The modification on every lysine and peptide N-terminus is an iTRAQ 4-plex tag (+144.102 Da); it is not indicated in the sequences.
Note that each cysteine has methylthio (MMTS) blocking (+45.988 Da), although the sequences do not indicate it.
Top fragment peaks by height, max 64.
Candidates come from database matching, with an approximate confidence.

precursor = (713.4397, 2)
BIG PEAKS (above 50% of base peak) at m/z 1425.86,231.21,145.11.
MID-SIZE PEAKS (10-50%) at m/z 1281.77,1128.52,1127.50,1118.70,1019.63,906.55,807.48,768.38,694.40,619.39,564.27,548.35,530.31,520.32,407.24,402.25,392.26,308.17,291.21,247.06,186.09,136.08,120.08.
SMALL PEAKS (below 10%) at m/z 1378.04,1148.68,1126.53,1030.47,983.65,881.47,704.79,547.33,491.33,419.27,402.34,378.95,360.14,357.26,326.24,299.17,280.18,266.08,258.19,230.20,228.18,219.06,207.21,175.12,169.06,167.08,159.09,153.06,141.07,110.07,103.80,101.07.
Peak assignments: [(101.07, "immonium Q"), (120.08, "immonium F"), (136.08, "immonium Y"), (145.11, "intact tag"), (280.18, "a1"), (291.21, "y1"), (308.17, "b1"), (326.24, "LVL internal"), (402.25, "y2-NH3"), (407.24, "b2"), (419.27, "y2"), (520.32, "b3"), (530.31, "y3-NH3"), (547.33, "y3"), (619.39, "b4"), (694.40, "y4"), (807.48, "y5"), (906.55, "y6"), (1019.63, "y7"), (1118.70, "y8"), (1425.86, "precursor")]
Suggested sequence: YVLVLFQQK
ID confidence: near certain, 99%
Modifications: only the fixed ones
Chemical formula: C64[13C]6H112N14[15N]2O15
Intensity explained: 51%
Backbone bonds with an ion: 8 of 8
Observed mass: 1424.865 Da
Order not fixed by the main ion series: none

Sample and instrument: Species in the dataset: Triticum aestivum and Triticum turgidum subsp. durum. The sample: material: wholemeal flour (grain); extract: total extractable protein (50% 1-propanol, Tris-HCl, DTT), tryptic peptides; itraq mix: control cultivar (114, 116) and ATI-silenced line (115, 117). The digest was prepared with trypsin. Measurements were performed with Q Exactive HF as the instrument.